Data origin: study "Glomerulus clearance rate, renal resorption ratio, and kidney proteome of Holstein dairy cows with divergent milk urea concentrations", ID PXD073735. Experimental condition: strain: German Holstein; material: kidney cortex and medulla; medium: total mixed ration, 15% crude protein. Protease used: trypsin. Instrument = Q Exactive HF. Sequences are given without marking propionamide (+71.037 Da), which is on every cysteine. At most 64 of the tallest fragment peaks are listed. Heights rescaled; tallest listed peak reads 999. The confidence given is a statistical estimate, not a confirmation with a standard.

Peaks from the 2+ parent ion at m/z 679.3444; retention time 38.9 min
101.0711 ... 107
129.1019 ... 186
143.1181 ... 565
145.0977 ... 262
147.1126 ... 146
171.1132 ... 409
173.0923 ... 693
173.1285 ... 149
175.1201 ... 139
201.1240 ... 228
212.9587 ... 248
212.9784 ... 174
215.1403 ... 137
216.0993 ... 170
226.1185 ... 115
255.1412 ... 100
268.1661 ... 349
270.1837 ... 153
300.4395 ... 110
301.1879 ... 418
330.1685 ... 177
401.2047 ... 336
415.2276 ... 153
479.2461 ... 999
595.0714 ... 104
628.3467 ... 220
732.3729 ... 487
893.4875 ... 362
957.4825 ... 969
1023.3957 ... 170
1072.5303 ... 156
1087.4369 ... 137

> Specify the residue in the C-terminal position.
K, lysine.

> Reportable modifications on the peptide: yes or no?
Reportable modification: yes; oxidation on M9.

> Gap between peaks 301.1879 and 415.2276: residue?
It works out to 114.0397, which fits asparagine (N) (residue mass 114.0429).

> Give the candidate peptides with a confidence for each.
ATLDPQGLM(+15.99)NPGK - 99%

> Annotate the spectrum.
y1 147.11, y3 301.19, y4 415.23, y7 732.37, y9 957.48, y9++ 479.25, b2 173.09, b4 401.20, y1-H2O 129.10, y9-CH4SO 893.49, b3-H2O 268.17, a2 145.10, int. GL-CO 143.12, int. GL 171.11, int. TL 215.14, int. PQ 226.12, int. TLD 330.17, imm Q 101.07

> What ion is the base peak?
That peak, m/z 479.2461, is y9++: the last 9 residues (PQGLMNPGK), charge 2+.